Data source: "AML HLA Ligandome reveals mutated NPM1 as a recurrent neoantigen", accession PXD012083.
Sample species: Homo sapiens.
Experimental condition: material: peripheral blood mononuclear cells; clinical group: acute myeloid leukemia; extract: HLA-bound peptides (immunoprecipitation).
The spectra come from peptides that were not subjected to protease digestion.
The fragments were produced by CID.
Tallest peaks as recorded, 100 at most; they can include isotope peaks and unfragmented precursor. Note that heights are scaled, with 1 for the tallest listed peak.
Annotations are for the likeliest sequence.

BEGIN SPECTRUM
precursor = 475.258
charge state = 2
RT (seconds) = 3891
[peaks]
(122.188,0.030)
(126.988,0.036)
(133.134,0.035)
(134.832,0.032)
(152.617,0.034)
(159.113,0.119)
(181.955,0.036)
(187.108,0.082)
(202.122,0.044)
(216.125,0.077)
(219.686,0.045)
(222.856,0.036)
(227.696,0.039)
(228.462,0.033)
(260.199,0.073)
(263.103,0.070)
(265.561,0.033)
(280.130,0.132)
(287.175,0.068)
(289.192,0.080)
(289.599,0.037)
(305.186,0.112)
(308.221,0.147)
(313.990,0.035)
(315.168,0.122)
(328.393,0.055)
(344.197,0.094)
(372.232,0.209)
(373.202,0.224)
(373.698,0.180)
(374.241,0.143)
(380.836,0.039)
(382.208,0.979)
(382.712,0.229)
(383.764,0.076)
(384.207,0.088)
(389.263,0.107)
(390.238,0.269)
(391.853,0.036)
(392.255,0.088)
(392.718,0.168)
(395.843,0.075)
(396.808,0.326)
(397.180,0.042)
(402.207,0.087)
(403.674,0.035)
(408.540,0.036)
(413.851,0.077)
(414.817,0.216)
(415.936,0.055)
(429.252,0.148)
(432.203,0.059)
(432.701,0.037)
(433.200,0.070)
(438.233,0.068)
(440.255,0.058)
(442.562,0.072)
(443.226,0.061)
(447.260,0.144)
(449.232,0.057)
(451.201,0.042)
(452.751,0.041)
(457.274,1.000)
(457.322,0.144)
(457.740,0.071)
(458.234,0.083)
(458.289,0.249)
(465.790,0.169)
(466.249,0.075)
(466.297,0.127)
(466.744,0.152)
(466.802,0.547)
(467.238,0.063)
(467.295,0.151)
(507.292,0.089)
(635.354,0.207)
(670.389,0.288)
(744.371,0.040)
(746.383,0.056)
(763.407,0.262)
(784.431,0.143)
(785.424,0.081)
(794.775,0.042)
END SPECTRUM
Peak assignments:
- y2 +NF, 280.13
- y4 +KV, 507.29
- y5 +Q, 635.35
- y6 +Q, 763.41
- y6^2+, 382.21
- b2 +SV, 187.11
- b3 +Q, 315.17
- b4 +Q, 443.23
- b6 +KV, 670.39
- b7 +N, 784.43
- b7^2+, 392.72
- y2-17, 263.10
- y6-17, 746.38
- y6-17^2+, 373.70
- b7-17^2+, 384.21
- a2, 159.11
- a3, 287.18
- precursor-18^2+, 466.25
- precursor-17^2+, 466.74
- y6^2+ iso1, 382.71
ID: SVQQKVNF
Match probability: 0.98
PTMs: none
Molecular formula: C42H68N12O13
Calculated monoisotopic mass: 948.5029 Da
Protein: Torsin-1A-interacting protein 1 (TOR1AIP1, Q5JTV8)
Position in protein: 207-214
Taxon: Homo sapiens
Stretches of unproven order: S1-V2, K5-V6